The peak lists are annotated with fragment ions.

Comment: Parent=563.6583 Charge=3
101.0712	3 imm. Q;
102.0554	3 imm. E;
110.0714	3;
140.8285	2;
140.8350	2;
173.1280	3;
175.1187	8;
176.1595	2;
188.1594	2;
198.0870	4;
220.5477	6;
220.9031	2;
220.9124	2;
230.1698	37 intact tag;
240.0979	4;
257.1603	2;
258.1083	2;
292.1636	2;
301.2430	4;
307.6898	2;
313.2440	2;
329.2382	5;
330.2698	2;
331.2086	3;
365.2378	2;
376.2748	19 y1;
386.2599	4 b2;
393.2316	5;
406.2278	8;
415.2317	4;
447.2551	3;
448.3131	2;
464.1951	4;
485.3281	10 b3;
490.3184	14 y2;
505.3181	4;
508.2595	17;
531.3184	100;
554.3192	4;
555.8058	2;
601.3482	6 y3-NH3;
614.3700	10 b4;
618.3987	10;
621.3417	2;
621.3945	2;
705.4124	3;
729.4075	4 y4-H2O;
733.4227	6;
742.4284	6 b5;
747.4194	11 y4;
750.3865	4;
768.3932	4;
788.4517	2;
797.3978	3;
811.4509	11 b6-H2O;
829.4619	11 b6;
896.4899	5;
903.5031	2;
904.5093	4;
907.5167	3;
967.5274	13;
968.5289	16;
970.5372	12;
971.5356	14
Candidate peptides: {"[+229.1629]-GVVEQSIEQNK[+229.1629]": 0.98}
Mods: a TMT 6/10/11-plex tag on the N-terminus and a TMT 6/10/11-plex tag on K11; Theoretical neutral mass: 1687.9510 Da; Precursor error: +1.2 ppm; Intensity explained: 32%; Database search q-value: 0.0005; Species: Oceanidesulfovibrio marinus

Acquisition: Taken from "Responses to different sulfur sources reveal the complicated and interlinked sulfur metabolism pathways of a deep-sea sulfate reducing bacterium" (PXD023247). The sample under study is from Oceanidesulfovibrio marinus. The proteins underwent trypsin digestion. MS2 spectra: HCD, acquired on Q Exactive Plus.